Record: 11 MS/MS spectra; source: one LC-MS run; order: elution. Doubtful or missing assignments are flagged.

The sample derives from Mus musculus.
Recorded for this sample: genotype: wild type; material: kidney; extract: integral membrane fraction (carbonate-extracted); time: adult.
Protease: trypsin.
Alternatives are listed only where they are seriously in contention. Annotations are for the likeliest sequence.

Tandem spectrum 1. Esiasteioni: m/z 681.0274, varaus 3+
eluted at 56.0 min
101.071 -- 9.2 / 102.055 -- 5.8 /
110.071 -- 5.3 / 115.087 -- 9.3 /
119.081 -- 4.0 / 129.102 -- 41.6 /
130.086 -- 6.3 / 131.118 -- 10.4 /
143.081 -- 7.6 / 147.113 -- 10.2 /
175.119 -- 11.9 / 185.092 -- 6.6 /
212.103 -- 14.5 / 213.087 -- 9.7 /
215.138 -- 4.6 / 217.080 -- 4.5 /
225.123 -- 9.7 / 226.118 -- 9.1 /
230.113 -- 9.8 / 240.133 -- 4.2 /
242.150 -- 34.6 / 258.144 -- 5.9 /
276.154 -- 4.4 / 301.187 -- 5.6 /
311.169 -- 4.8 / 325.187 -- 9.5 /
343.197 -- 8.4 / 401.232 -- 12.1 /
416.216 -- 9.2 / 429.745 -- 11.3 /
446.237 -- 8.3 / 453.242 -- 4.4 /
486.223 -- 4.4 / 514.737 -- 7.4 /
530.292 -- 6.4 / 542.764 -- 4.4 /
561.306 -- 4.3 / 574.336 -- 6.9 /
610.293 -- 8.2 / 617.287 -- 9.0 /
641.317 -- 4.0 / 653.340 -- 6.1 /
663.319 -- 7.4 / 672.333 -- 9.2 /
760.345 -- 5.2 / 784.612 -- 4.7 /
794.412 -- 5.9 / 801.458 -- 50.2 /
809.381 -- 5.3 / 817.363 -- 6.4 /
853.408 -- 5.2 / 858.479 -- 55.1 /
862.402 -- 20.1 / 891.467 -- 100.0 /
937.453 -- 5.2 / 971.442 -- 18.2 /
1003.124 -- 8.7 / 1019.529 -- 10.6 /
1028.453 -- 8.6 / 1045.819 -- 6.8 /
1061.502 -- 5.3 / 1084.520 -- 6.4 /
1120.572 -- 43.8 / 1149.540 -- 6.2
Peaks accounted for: 102.055 imm(E) | 115.087 a2 | 143.081 b2 | 175.119 y1 | 212.103 b3-H2O | 230.113 b3 | 325.187 int. PNL | 416.216 int. GTKE | 429.745 y7²⁺ | 486.223 b10²⁺ | 542.764 b11²⁺ | 561.306 y4 | 760.345 b8 | 858.479 y7 | 971.442 b10 | 1084.520 b11
Hits: {"AASGTKEDPNLVPSISNK[+57.0215]R": 0.35}

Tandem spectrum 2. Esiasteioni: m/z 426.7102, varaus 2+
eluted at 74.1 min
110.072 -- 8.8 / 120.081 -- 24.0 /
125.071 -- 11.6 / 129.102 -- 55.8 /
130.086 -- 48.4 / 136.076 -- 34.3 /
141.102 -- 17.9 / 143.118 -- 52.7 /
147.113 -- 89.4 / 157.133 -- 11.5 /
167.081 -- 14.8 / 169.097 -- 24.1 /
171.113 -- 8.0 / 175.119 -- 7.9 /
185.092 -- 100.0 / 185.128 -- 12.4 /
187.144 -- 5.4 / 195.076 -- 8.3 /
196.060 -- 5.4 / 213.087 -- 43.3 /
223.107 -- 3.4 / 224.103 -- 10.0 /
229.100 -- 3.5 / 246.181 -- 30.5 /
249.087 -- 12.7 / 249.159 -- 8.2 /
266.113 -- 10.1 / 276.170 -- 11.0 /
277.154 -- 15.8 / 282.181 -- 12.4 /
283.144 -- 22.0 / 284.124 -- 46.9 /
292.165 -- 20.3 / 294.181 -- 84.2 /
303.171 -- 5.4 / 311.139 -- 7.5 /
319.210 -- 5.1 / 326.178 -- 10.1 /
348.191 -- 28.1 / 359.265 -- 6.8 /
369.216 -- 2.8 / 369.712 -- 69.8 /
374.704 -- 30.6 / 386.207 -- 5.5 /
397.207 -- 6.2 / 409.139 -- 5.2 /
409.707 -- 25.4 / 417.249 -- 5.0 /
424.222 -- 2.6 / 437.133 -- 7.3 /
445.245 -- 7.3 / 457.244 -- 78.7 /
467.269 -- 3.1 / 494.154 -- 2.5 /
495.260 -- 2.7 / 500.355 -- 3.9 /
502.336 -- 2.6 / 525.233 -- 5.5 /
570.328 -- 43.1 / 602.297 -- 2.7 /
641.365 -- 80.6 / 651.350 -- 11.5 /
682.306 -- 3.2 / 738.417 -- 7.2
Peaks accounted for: 129.102 y1-H2O | 130.086 y1-NH3 | 143.118 a2 | 147.113 y1 | 171.113 b2 | 246.181 y2 | 359.265 y3 | 494.154 b5 | 682.306 y6
Hits: {"GLGDC[+47.9847]LVK": 0.80}

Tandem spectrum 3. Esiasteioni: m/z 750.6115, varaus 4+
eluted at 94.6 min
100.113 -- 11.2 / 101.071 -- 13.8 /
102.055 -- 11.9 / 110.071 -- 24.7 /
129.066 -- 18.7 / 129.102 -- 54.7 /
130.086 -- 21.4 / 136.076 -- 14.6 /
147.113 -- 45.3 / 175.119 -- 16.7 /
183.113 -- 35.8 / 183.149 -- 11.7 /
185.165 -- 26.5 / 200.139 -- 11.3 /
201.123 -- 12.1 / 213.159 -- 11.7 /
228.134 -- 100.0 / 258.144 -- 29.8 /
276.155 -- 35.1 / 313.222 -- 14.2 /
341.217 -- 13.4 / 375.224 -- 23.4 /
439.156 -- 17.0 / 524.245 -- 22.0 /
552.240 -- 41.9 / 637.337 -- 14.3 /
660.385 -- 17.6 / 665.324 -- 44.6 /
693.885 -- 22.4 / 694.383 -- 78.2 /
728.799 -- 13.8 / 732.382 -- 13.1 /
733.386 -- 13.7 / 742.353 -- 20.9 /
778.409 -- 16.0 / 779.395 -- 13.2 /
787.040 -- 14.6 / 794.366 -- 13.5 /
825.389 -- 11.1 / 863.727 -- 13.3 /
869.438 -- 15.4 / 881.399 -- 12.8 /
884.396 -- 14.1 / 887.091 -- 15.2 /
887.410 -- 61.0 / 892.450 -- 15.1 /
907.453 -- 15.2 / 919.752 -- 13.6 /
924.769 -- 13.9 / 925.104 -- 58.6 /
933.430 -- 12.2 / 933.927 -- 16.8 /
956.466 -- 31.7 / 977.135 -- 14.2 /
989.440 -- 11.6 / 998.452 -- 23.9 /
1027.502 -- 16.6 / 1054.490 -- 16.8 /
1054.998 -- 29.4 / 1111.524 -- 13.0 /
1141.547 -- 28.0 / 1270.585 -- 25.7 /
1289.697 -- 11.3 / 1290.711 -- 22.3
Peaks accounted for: 101.071 a2 | 102.055 imm(E) | 110.071 imm(H) | 129.066 b2 | 129.102 y1-H2O | 130.086 y1-NH3 | 147.113 y1 | 200.139 a3 | 228.134 b3 | 258.144 y2-H2O | 276.155 y2 | 313.222 a4 | 341.217 b4 | 375.224 y3 | 439.156 int. ADDH | 732.382 y6 | 742.353 y13²⁺ | 869.438 y7 | 892.450 b9 | 924.769 y25³⁺ | 933.430 y17²⁺ | 933.927 y17²⁺+i | 956.466 y8 | 989.440 y18-NH3²⁺ | 1027.502 y9 | 1054.490 y19²⁺ | 1054.998 y19²⁺+i | 1141.547 y10 | 1270.585 y11
Hits: {"AGVLADDHLIEVN[-17.0265]GENVENASHEEVVEK": 0.65, "AGVLADDHLIEVNGEN[-17.0265]VENASHEEVVEK": 0.05}
Positional isomers that this scan does not fully resolve.

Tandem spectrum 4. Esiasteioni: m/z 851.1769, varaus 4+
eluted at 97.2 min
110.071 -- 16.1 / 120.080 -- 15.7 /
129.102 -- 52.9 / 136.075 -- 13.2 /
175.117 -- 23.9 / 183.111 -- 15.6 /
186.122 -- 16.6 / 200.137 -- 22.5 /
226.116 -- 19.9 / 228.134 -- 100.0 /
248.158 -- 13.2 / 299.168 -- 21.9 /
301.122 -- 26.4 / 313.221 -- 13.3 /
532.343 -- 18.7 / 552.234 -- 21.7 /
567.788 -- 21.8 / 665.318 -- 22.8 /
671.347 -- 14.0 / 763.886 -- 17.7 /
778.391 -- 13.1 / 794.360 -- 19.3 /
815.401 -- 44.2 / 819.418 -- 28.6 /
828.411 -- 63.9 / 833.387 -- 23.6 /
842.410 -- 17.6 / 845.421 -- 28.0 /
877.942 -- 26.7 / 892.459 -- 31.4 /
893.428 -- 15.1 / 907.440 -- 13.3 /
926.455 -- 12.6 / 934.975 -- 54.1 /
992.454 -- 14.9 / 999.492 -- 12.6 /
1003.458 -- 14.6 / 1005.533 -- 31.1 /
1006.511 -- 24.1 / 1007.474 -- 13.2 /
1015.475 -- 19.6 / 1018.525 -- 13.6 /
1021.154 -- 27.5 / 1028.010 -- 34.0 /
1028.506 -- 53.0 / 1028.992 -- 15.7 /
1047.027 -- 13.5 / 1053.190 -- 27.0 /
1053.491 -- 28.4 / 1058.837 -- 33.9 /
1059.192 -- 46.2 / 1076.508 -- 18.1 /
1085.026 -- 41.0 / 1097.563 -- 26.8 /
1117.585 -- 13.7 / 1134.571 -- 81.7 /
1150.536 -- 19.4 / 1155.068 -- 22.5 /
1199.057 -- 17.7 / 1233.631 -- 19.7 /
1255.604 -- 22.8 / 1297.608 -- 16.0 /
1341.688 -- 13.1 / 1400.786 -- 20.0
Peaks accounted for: 110.071 imm(H) | 129.102 y1-H2O | 200.137 a3 | 228.134 b3 | 248.158 y2 | 532.343 y4 | 567.788 b11²⁺ | 671.347 y11²⁺ | 763.886 y13²⁺ | 815.401 b16-H2O²⁺ | 819.418 y14-H2O²⁺ | 828.411 y14²⁺ | 877.942 y15²⁺ | 892.459 b9 | 926.455 y16-NH3²⁺ | 934.975 y16²⁺ | 999.492 y17²⁺ | 1005.533 b10 | 1021.154 y27³⁺ | 1028.010 y18²⁺ | 1028.506 y18²⁺+i | 1058.837 y28³⁺ | 1076.508 y19-NH3²⁺ | 1085.026 y19²⁺ | 1117.585 y9 | 1134.571 b11 | 1199.057 y21²⁺ | 1233.631 b12 | 1255.604 y22²⁺ | 1341.688 y11
Hits: {"AGVLADDHLIEVNGENVENASHEEVVEK[+57.0215]VTK": 0.65}

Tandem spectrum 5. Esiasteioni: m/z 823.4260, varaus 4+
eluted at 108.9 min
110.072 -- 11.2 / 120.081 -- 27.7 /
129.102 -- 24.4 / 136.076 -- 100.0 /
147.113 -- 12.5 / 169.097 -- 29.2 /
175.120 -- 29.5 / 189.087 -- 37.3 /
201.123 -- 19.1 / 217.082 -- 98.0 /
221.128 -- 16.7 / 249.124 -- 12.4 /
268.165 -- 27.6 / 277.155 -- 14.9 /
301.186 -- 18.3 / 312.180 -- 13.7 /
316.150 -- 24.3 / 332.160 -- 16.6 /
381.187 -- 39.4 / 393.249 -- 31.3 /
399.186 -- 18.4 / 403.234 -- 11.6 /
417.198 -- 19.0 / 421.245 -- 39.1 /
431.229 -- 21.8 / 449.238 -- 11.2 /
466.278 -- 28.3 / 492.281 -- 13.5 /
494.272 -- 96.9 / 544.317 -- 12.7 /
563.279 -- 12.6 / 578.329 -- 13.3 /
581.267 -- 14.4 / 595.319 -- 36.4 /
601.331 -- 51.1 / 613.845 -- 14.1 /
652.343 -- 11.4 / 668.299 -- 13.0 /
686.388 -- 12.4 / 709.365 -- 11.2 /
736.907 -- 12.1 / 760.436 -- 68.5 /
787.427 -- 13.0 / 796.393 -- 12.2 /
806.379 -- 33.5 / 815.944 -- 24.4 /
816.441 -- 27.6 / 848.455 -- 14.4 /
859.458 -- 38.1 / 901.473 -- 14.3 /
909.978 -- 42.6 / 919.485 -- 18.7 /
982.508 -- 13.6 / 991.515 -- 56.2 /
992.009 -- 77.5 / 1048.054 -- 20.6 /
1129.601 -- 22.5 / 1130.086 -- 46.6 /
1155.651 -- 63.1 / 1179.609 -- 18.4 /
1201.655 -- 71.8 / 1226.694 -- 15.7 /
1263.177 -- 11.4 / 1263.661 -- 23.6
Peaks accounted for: 110.072 imm(H) | 120.081 imm(F) | 136.076 imm(Y) | 169.097 int. PA | 175.120 y1 | 189.087 a2 | 201.123 int. VT | 217.082 b2 | 221.128 int. TF-CO | 249.124 int. TF | 268.165 int. PAV | 277.155 int. YI | 312.180 y2 | 316.150 b3 | 399.186 b4-H2O | 417.198 b4 | 431.229 y3-H2O | 449.238 y3 | 563.279 y4 | 601.331 y10²⁺ | 686.388 y12²⁺ | 736.907 y13²⁺ | 787.427 y14²⁺ | 815.944 y15²⁺ | 816.441 y15²⁺+i | 848.455 y7 | 859.458 y16²⁺ | 901.473 y8-H2O | 909.978 y17²⁺ | 919.485 y8 | 982.508 y18-H2O²⁺ | 991.515 y18²⁺ | 992.009 y18²⁺+i | 1048.054 y19²⁺ | 1201.655 y10 | 1263.177 y23²⁺
Hits: {"SEVTFTTPAVYIYTSGTTGLPK[+57.0215]AATINHHR": 0.75}

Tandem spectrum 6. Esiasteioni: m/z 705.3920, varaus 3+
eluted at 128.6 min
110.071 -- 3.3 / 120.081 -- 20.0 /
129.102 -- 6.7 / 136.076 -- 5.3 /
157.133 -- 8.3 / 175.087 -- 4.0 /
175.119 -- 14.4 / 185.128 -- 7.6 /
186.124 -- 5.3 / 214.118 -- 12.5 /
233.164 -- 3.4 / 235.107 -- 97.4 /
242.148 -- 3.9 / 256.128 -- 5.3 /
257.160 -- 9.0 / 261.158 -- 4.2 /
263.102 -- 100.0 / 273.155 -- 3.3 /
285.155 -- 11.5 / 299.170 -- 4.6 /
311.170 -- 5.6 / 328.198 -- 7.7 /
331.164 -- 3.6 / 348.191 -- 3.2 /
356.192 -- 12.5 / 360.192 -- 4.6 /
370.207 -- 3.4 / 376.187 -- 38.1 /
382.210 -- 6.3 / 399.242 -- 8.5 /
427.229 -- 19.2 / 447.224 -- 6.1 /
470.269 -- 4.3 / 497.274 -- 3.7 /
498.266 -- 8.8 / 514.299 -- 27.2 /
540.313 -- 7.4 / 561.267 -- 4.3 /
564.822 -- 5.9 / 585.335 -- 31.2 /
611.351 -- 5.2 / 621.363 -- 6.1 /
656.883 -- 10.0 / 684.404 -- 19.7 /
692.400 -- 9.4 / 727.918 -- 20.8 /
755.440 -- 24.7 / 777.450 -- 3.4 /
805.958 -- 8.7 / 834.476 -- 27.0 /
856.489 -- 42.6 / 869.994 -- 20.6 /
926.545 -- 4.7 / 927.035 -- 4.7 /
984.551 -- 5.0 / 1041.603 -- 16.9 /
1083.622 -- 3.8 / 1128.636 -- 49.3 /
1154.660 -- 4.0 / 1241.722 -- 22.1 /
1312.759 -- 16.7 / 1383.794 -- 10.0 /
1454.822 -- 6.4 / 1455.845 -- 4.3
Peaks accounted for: 120.081 imm(F) | 157.133 int. LA-CO | 175.119 y1 | 185.128 int. LA | 214.118 int. GGV | 233.164 int. FL-CO | 235.107 a2 | 242.148 int. LAG | 261.158 int. FL | 263.102 b2 | 273.155 int. SK[+57.0215] | 285.155 int. AGGV | 299.170 int. LAGG | 348.191 a3 | 376.187 b3 | 447.224 b4 | 497.274 y4-NH3 | 514.299 y4 | 561.267 b6 | 564.822 y10²⁺ | 585.335 y5 | 621.363 y11²⁺ | 656.883 y12²⁺ | 684.404 y6 | 692.400 y13²⁺ | 727.918 y14²⁺ | 755.440 y7 | 777.450 y15²⁺ | 805.958 y16²⁺ | 834.476 y17²⁺ | 856.489 y8 | 869.994 y18²⁺ | 1041.603 y9 | 1128.636 y10 | 1241.722 y11 | 1312.759 y12 | 1383.794 y13 | 1454.822 y14
Hits: {"DFLAGGVAAAISK[+57.0215]TAVAPIER": 0.90}

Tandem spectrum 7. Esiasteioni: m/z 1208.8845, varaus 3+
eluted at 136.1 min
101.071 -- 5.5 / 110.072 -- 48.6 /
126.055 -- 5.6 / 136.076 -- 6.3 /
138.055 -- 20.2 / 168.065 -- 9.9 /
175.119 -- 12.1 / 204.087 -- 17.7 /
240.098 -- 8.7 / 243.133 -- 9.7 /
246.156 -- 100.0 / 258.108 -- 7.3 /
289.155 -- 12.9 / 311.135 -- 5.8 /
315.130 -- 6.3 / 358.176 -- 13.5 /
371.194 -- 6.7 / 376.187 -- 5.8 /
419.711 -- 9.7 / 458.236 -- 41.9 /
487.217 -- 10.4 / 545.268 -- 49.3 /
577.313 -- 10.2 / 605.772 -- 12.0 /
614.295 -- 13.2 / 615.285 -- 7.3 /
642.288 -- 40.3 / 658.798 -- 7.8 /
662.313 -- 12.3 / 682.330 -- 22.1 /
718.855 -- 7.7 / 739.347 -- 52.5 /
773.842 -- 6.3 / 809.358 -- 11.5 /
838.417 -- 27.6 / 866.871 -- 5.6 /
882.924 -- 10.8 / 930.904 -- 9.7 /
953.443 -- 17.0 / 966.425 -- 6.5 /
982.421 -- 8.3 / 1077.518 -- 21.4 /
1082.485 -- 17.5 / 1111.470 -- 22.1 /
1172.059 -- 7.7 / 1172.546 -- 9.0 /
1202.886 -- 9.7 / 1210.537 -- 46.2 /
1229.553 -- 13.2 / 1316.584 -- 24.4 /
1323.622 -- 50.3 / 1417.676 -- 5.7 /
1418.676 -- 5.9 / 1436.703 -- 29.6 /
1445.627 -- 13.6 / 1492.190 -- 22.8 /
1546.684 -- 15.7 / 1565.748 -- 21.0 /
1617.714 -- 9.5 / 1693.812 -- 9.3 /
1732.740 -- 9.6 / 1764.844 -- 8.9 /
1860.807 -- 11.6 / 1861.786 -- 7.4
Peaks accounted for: 101.071 imm(Q) | 110.072 imm(H) | 175.119 y1 | 240.098 int. EQ-H2O | 243.133 int. LE | 246.156 y2 | 258.108 int. EQ | 289.155 b2 | 315.130 int. AGAD | 358.176 b3-H2O | 371.194 int. LEQ | 376.187 b3 | 419.711 y8²⁺ | 458.236 y4 | 487.217 b4-H2O | 545.268 y5 | 605.772 b11²⁺ | 614.295 a5 | 615.285 y11²⁺ | 642.288 b5 | 658.798 y12²⁺ | 662.313 b12²⁺ | 682.330 y6 | 718.855 b13²⁺ | 739.347 b6 | 773.842 y14²⁺ | 809.358 y15²⁺ | 838.417 y8 | 866.871 y16²⁺ | 882.924 b16²⁺ | 930.904 y18²⁺ | 953.443 y9 | 966.425 y19²⁺ | 982.421 b9 | 1082.485 y10 | 1111.470 b10 | 1202.886 precursor-H2O³⁺ | 1210.537 b11 | 1229.553 y11 | 1316.584 y12 | 1323.622 b12 | 1436.703 b13 | 1445.627 y13 | 1492.190 y29²⁺ | 1546.684 y14 | 1565.748 b14 | 1617.714 y15 | 1693.812 b15 | 1732.740 y16 | 1764.844 b16 | 1860.807 y18
Hits: {"[+27.9949]-FLSEHPGGEEVLLEQAGADATESFEDVGHSPDAR": 0.75}

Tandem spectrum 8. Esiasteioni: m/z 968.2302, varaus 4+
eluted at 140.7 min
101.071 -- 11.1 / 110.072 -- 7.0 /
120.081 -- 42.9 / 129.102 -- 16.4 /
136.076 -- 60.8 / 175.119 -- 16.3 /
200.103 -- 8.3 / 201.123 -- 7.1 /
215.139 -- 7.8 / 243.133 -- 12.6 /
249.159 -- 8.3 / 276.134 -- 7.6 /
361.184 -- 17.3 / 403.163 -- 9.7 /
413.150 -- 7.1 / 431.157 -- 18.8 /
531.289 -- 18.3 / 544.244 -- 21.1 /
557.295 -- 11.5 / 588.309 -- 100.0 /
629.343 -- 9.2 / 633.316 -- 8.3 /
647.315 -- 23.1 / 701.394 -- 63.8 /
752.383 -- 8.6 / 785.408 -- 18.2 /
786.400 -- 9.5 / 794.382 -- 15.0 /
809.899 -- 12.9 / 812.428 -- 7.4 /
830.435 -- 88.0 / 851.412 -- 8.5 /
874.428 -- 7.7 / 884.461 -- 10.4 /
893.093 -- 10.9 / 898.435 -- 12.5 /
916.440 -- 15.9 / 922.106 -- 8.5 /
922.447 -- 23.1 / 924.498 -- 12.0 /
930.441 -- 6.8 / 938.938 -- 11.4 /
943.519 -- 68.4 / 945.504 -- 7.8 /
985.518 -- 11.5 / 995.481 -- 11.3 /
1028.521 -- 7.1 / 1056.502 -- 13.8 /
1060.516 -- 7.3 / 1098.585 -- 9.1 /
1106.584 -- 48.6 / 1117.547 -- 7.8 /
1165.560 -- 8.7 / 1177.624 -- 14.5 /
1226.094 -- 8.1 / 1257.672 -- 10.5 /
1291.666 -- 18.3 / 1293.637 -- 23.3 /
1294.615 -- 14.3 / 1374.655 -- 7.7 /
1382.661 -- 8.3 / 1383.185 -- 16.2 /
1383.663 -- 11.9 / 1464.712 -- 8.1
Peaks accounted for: 101.071 imm(Q) | 120.081 imm(F) | 136.076 imm(Y) | 175.119 y1 | 215.139 int. TI | 243.133 int. LE | 276.134 int. FQ | 361.184 y3 | 531.289 y5 | 588.309 y6 | 701.394 y7 | 812.428 y8-H2O | 830.435 y8 | 943.519 y9 | 1106.584 y10 | 1177.624 y11 | 1291.666 y12
Hits: {"C[+57.0215]ATILLQGKEQPLDEEM[+15.9949]KEAFQNAYLELGGLGER at M+3": 0.70, "C[+57.0215]ATILLQGKEQP[+15.9949]LDEEMKEAFQNAYLELGGLGER at M+3": 0.20}
Positional isomers that this scan does not fully resolve.

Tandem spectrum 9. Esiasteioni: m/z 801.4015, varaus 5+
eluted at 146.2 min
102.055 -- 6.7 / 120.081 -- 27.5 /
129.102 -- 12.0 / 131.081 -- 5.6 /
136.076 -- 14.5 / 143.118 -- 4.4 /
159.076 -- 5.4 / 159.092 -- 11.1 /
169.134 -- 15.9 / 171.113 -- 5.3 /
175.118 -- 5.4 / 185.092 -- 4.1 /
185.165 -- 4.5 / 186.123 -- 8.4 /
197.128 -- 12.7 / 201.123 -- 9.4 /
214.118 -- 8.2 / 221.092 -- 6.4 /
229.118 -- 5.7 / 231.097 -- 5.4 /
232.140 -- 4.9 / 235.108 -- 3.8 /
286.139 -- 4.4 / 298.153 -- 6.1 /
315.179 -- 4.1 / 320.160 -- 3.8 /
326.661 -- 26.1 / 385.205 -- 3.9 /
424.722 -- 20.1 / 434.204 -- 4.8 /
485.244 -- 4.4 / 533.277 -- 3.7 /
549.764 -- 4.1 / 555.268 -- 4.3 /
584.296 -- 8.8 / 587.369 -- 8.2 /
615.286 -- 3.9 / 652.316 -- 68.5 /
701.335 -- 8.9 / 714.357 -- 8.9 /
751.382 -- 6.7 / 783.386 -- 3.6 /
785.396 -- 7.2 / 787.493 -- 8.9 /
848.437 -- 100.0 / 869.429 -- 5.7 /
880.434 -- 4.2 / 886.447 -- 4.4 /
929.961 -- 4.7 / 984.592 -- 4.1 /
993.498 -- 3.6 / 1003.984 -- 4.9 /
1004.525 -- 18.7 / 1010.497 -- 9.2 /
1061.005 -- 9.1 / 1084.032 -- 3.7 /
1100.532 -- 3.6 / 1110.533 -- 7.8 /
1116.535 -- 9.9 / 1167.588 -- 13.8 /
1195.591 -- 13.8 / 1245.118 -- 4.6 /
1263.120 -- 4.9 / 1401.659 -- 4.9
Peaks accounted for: no assignments
Hits: no reliable match

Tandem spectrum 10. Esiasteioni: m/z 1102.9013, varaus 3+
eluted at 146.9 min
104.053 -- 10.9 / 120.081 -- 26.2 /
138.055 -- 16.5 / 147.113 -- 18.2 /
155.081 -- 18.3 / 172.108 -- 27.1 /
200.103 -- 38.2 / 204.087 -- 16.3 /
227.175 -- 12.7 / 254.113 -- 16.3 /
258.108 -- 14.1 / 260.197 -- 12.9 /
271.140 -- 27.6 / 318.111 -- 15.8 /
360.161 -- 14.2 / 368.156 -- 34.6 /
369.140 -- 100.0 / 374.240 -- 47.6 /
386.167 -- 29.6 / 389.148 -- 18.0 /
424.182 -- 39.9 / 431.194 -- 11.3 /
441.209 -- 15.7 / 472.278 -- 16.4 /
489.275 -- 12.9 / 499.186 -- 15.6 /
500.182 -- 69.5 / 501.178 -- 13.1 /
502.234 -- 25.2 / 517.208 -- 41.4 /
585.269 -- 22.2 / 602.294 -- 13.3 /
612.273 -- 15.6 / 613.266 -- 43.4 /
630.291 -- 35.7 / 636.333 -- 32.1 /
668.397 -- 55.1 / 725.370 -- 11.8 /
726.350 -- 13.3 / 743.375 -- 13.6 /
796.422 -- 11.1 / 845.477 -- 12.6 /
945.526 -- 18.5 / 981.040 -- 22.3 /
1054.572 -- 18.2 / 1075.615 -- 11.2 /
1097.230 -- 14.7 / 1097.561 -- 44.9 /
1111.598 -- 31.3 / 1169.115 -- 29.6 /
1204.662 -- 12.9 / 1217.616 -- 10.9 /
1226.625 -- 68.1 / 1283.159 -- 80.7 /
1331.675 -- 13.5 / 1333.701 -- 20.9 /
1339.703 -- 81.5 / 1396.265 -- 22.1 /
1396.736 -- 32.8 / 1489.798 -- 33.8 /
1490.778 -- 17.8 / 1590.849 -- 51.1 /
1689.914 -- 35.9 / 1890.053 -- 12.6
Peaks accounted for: no assignments
Hits: unidentified

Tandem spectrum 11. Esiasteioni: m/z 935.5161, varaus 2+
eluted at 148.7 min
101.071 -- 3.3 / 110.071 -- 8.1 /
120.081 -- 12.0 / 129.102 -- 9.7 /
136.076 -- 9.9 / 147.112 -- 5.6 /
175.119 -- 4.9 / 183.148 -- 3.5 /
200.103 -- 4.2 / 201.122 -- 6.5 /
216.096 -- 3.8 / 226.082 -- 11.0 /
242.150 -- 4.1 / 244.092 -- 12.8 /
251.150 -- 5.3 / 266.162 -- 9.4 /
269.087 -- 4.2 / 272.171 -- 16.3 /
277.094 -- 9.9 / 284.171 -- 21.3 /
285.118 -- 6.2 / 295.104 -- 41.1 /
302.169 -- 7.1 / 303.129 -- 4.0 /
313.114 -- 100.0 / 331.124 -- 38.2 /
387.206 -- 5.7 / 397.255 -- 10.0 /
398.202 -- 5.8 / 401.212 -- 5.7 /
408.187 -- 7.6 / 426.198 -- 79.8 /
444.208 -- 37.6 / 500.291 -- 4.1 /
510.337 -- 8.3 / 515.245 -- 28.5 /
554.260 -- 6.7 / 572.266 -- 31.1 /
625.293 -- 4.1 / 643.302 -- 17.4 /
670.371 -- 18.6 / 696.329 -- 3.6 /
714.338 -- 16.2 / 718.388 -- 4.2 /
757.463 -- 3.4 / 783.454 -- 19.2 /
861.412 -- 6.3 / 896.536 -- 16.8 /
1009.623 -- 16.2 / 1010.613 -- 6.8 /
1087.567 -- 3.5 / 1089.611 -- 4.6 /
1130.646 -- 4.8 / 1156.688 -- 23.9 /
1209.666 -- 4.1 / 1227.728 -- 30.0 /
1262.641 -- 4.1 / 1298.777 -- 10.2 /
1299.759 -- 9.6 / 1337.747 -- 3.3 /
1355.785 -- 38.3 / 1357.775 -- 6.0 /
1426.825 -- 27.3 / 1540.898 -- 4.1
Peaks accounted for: 110.071 imm(H) | 120.081 imm(F) | 129.102 y1-H2O | 147.112 y1 | 200.103 int. AGA | 201.122 int. SL | 216.096 a2 | 226.082 b2-H2O | 242.150 int. LAG | 244.092 b2 | 251.150 int. LH | 266.162 y2-H2O | 284.171 y2 | 302.169 int. TSL | 303.129 a3 | 313.114 b3-H2O | 331.124 b3 | 387.206 int. LLC[+57.0215] | 397.255 y3 | 426.198 b4-H2O | 444.208 b4 | 500.291 int. LLLC[+57.0215] | 510.337 y4 | 515.245 b5 | 554.260 b6-H2O | 572.266 b6 | 625.293 b7-H2O | 643.302 b7 | 670.371 y5 | 696.329 b8-H2O | 714.338 b8 | 783.454 y6 | 861.412 b9 | 896.536 y7 | 1009.623 y8 | 1087.567 b11 | 1156.688 y9 | 1227.728 y10 | 1355.785 y12 | 1426.825 y13
Hits: {"[+27.9949]-NTSLAGAAFLLLC[+57.0215]LLHK": 0.90}